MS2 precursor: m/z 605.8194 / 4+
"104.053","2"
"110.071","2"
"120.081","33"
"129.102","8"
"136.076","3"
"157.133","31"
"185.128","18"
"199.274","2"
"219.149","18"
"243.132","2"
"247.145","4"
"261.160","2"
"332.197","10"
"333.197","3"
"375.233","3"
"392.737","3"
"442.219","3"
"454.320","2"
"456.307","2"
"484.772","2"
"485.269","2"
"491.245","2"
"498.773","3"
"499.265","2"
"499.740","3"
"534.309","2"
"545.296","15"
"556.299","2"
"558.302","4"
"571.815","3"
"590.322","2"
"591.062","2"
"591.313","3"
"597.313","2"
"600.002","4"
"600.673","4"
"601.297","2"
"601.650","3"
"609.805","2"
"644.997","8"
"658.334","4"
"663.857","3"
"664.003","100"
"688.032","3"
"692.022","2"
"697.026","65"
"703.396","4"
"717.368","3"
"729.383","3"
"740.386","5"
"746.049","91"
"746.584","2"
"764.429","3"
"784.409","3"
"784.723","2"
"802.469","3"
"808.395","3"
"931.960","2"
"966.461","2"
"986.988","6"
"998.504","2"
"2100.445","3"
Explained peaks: y17+++ 664.003 | y19+++ 746.049 | y18+++ 697.026 | F immonium 120.081 | a2 157.133 | int. FV-CO 219.149 | b2 185.128 | y9++ 545.296 | b3 332.197 | y16+++ 644.997 | y17-NH3++ 986.988 | y14+++ 558.302 | int. FV 247.145 | y3 375.233 | int. LF 261.160 | y10-NH3++ 601.297 | M immonium 104.053
Sequence: ALFVGMEQAVREMRQAIDRLS
Estimated confidence: strong, 90%
Also possible: none
Chemical formula: C103H174N32O31S2 | Calculated mass: 2419.2464 Da | Share of listed intensity explained: 76% | Cleavages seen: 7 of 20 | Source protein: Pyridoxine 5'-phosphate synthase (pdxJ, B2URE7) | Species: Akkermansia muciniphila | Observed mass: 2419.248 Da | Residues whose order the peaks leave open: A1-L2, M6-E7, Q8-E12, M13-D18, R19-S21

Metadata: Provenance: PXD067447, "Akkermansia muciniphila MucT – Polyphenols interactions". Source organism: Akkermansia muciniphila ATCC BAA-835. Sample details: strain: MucT (ATCC BAA-835); material: cells; medium: basal medium; treatment: vehicle control; time: 21 h. Cleavage enzyme: trypsin. The spectra come from Orbitrap Exploris 480, and fragmentation was by HCD.